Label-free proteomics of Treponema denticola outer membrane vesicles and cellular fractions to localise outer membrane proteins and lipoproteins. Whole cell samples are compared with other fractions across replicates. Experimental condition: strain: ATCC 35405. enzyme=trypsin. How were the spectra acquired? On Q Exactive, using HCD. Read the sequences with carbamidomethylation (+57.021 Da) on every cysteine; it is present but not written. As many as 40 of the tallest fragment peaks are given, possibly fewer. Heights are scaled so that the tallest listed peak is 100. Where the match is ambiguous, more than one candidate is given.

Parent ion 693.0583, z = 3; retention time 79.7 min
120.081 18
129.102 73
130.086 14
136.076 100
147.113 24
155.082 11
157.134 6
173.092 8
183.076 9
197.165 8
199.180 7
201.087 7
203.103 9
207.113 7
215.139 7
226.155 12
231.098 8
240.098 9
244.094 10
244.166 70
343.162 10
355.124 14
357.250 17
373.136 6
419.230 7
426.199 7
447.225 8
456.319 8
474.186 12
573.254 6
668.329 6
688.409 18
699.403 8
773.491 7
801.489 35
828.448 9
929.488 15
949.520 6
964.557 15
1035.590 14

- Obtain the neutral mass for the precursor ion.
  2076.153 Da = 3 × (m/z − 1.00728).

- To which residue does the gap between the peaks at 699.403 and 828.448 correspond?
  Gap: 129.045 | Match: glutamate (E) | Residue mass: 129.043

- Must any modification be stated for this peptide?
  No, there is none to report.

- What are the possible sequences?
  {"KLLEGFIYALTEQDVLPK": "secure, 99%"}

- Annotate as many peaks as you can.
  147.113  y1
244.166  y2
357.250  y3
456.319  y4
699.403  y6
828.448  y7
929.488  y8
688.409  b6
801.489  b7
964.557  b8
1035.590  b9
129.102  y1-H2O
130.086  y1-NH3
226.155  y2-H2O
773.491  a7
203.103  int TE-CO
215.139  int LT
231.098  int TE
244.094  int QD
343.162  int QDV
355.124  int EQD-H2O
373.136  int EQD
447.225  int LEGF
474.186  int TEQD
120.081  immonium F
136.076  immonium Y

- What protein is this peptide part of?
  UPF0033 domain-containing protein (TDE_0677, Q73PW8), residues 109 to 126.

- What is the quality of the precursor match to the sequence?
  The error is +1.1 ppm, given a calculated m/z of 693.0575.

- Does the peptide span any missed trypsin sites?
  1 altogether: after K1.